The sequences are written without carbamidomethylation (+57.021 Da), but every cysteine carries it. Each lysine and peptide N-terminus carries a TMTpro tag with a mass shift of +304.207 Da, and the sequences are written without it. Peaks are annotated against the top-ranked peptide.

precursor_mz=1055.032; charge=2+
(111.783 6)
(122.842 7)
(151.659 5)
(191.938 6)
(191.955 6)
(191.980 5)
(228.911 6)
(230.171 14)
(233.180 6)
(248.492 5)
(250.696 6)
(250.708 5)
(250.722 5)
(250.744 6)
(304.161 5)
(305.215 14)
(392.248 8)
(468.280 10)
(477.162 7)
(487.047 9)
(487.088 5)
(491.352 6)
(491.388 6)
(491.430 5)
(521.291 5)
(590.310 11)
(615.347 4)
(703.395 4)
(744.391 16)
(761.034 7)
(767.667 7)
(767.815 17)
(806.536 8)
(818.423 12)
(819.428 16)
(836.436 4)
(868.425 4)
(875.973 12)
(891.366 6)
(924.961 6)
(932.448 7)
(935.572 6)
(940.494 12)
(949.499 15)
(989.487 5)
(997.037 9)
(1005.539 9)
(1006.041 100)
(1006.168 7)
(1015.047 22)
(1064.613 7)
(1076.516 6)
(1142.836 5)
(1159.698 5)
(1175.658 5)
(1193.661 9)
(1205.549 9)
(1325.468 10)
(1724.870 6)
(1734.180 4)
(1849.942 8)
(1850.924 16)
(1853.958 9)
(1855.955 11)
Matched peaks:
305.22 → whole tag
392.25 → b_1
521.29 → b_2
590.31 → b_3-H3PO4
703.40 → b_4-H3PO4
806.54 → y_4
818.42 → b_5-H3PO4
819.43 → b_9-H3PO4²⁺
868.43 → b_9²⁺
875.97 → b_10-H3PO4²⁺
924.96 → b_10²⁺
935.57 → y_5
940.49 → b_11-H3PO4²⁺
989.49 → b_11²⁺
1006.04 → parent-H3PO4²⁺
1064.61 → y_6
1076.52 → b_7-H3PO4
1175.66 → y_7-H2O
1193.66 → y_7
1205.55 → b_8-H3PO4
Proposed peptide: SES[+79.9663]LDEEEKLEL [very high, 99%]
Mods: phosphorylation on S3
Formula: C75[13C]14H148N15[15N]4O36P
Intensity explained: 43%
Backbone bonds with an ion: 9 of 11
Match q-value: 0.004
Taxon: Mus musculus
Specificity: one end was not made by the enzyme

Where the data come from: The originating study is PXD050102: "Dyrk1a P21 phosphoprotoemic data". The sample is from Mus musculus. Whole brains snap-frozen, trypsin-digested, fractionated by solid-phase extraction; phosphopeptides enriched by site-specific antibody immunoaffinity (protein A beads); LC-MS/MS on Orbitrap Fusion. Recorded for this sample: material: whole brain; time: postnatal day 21; extract: phosphopeptide immunoaffinity enrichment. Proteins were digested with trypsin. Spectra were recorded on Orbitrap Fusion using HCD fragmentation.